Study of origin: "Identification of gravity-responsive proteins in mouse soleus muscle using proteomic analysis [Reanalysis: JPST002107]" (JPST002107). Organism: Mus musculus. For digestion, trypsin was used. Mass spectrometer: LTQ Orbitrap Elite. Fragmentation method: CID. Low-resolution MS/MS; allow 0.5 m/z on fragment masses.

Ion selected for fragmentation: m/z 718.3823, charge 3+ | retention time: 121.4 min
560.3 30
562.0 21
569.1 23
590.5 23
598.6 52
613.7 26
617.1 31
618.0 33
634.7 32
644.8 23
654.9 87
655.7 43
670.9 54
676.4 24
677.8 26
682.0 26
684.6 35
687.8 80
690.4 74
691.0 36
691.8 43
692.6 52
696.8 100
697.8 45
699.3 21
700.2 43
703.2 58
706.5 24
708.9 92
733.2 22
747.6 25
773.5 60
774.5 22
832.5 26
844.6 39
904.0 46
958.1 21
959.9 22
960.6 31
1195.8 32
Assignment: TDAAVSFAK[Carbamyl]DFLAGGVAAAISK, 0.30; alternatively [Carbamyl]-TDAAVSFAKDFLAGGVAAAISK, 0.10; alternatively another sequence or form, 0.60
These differ only in where the modification sits.
Ion assignments, assuming the first:
ion	m/z
y6	560.3
b12 2+	655.7
b13-H2O 2+	682.0
b13 2+	691.0
y9	773.5
y9 isotope	774.5
y10	844.6
b19 2+	904.0
b20 2+	960.6